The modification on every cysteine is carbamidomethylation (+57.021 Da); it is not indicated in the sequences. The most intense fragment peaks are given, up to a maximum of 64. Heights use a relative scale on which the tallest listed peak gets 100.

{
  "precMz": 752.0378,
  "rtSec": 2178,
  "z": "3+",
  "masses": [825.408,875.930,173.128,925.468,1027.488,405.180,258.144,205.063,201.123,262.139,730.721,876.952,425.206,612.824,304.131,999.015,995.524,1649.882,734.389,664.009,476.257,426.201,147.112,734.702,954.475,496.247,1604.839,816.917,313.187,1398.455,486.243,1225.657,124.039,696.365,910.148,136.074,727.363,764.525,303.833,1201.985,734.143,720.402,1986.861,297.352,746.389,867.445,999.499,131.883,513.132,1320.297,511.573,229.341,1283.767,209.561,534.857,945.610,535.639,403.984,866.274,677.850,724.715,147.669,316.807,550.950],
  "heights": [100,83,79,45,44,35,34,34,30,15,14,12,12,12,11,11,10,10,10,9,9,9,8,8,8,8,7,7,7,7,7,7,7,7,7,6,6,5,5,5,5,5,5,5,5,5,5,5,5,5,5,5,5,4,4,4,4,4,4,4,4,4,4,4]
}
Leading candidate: SLGM[Oxidation]VTPVNDLRGSDSIAYDK
Match confidence: 99%
Modifications: oxidation on M4
Formula: C95H156N26O35S
Precursor neutral mass: 2253.092 Da
Order not fixed by the main ion series: S1-L2, P7-V8, N9-D10, L11-D15, S16-I17
Assignments: 825.408 = y15^2, 875.930 = y16^2, 173.128 = a2, 925.468 = y17^2, 1027.488 = y19^2, 405.180 = b4, 258.144 = b3, 205.063 = int GM[Oxidation], 201.123 = b2, 262.139 = y2, 425.206 = y3, 612.824 = y11^2, 304.131 = int GM[Oxidation]V, 426.201 = int PVND, 147.112 = y1, 496.247 = y4, 486.243 = b5-18, 696.365 = y6, 136.074 = Imm-Y, 727.363 = y13^2

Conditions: Origin (species): Homo sapiens. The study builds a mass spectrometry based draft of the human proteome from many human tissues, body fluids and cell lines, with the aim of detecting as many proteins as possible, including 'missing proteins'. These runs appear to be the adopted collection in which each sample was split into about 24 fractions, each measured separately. Precursors were fragmented using HCD.